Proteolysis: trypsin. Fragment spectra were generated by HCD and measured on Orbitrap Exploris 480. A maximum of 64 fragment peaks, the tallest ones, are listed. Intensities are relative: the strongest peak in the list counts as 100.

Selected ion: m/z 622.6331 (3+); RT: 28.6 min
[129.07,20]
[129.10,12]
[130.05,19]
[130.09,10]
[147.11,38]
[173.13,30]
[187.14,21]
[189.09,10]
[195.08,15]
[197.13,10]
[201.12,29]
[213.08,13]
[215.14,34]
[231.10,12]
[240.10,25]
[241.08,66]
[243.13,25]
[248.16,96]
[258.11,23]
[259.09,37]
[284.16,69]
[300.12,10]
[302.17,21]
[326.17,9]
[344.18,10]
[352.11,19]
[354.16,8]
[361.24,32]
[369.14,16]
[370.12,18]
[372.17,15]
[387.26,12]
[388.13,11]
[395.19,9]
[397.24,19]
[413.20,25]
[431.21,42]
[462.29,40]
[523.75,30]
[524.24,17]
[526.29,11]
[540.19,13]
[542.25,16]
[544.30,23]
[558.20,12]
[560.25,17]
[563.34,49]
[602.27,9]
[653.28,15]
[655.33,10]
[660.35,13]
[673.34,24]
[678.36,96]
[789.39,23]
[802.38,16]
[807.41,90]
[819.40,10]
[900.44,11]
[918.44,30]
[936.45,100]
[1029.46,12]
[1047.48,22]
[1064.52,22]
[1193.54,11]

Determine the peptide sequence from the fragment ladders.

The neutral mass is 1864.877 Da for the 3+ precursor at m/z 622.6331.

For the y series, read from the C-terminus and start from water plus a proton (19.018):
y1 147.11: +128.09 = K
y2 248.16: +101.05 = T
y3 361.24: +113.08 = L/I
y4 462.29: +101.05 = T
y5 563.34: +101.05 = T
y6 678.36: +115.02 = D
y7 807.41: +129.05 = E
y8 936.45: +129.04 = E
y9 1064.52: +128.07 = Q
y10 1193.54: +129.02 = E
Last y ion to whole peptide (MH+): 672.34 = a stretch that the mass alone does not identify

b series, read from the N-terminus, beginning at a proton (1.007):
b2 201.12: +200.11 = a gap, perhaps L/I + S, or T + V
b3 302.17: +101.05 = T
b5 544.30: +242.13 = a gap, perhaps E + L/I, or K + N
b6 673.34: +129.04 = E
b7 802.38: +129.04 = E

From these steps alone: {200.11}T{242.13}EEQEEDTTLTK. Read L as L or I.

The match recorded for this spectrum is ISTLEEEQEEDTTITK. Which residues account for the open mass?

200.11 Da is IS, whose residues add up to 200.116.
242.13 Da is LE, whose residues add up to 242.127.
The peptide's calculated mass is 1864.879 Da.

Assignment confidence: 99%
Peak labels: 147.11 [y1]; 248.16 [y2]; 361.24 [y3]; 462.29 [y4]; 563.34 [y5]; 678.36 [y6]; 807.41 [y7]; 936.45 [y8]; 1064.52 [y9]; 1193.54 [y10]; 201.12 [b2]; 302.17 [b3]; 544.30 [b5]; 673.34 [b6]; 802.38 [b7]; 129.10 [y1-H2O]; 130.09 [y1-NH3]; 660.35 [y6-H2O]; 789.39 [y7-H2O]; 918.44 [y8-H2O]; 1047.48 [y9-NH3]; 523.75 [y9-H2O 2+]; 524.24 [y9-NH3 2+]; 653.28 [y11-NH3 2+]; 284.16 [b3-H2O]; 397.24 [b4-H2O]; 526.29 [b5-H2O]; 655.33 [b6-H2O]; 173.13 [a2]; 187.14 [int(TL-CO)]; 189.09 [int(ST)]; 197.13 [int(TL-H2O)]; 215.14 [int(TL)]; 231.10 [int(EE-CO)]; 240.10 [int(EQ-H2O)]; 241.08 [int(EE-H2O)]; 243.13 [int(LE)]; 258.11 [int(EQ)]; 259.09 [int(EE)]; 326.17 [int(TLE-H2O)]; 344.18 [int(TLE)]; 354.16 [int(LEE-H2O)]; 370.12 [int(EEE-H2O)]; 372.17 [int(LEE)]; 388.13 [int(EEE)]; 431.21 [int(STLE)]